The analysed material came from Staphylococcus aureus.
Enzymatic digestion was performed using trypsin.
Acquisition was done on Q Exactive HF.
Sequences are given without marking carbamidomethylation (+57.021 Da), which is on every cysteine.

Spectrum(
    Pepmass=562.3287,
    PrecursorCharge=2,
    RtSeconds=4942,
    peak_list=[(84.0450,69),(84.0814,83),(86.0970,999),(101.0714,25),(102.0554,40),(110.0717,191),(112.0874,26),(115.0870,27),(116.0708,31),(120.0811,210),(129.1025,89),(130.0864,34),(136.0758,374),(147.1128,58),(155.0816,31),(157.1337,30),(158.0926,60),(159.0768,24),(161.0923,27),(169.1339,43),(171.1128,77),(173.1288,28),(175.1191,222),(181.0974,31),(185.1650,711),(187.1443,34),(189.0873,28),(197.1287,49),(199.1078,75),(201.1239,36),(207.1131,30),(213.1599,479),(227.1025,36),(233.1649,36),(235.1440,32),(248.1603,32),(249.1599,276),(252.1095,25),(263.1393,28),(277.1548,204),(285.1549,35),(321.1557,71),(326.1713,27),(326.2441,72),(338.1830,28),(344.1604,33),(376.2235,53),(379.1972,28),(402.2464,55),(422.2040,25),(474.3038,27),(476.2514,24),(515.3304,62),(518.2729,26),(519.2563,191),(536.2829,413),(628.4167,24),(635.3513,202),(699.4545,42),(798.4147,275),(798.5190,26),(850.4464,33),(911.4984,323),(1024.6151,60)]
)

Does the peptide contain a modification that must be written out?
No, nothing to report.

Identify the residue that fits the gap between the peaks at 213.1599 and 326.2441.
Observed difference: 113.0842. Matching residue: leucine or isoleucine (L/I). Residue mass: 113.0841.

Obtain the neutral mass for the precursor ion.
Neutral mass: 1122.643 Da; formula: (m/z − 1.00728) × 2.

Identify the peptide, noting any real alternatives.
LVLYVPTYR - 0.99

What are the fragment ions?
| m/z | ion |
|---|---|
| 86.0970 | immonium L/I |
| 112.0874 | immonium R-NH3 |
| 136.0758 | immonium Y |
| 158.0926 | y1-NH3 |
| 169.1339 | int(VP-CO) |
| 171.1128 | int(PT-CO) |
| 175.1191 | y1 |
| 181.0974 | int(PT-H2O) |
| 185.1650 | a2 |
| 197.1287 | int(VP) |
| 199.1078 | int(PT) |
| 213.1599 | b2 |
| 235.1440 | int(YV-CO) |
| 249.1599 | int(LY-CO) |
| 263.1393 | int(YV) |
| 277.1548 | int(LY) |
| 321.1557 | y2-NH3 |
| 326.2441 | b3 |
| 338.1830 | y2 |
| 376.2235 | int(VLY) |
| 422.2040 | y3-NH3 |
| 518.2729 | y4-H2O |
| 519.2563 | y4-NH3 |
| 536.2829 | y4 |
| 635.3513 | y5 |
| 798.4147 | y6 |
| 911.4984 | y7 |

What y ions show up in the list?
y1, y2, y4, y5, y6 and y7.

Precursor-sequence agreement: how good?
Calculation gives m/z 562.3291, hence an error of -0.8 ppm.

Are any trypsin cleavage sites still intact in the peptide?
Zero missed sites.

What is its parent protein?
CDP-glycerol glycerophosphotransferase family protein (tagB, A0A0D6G555), residues 212 to 220.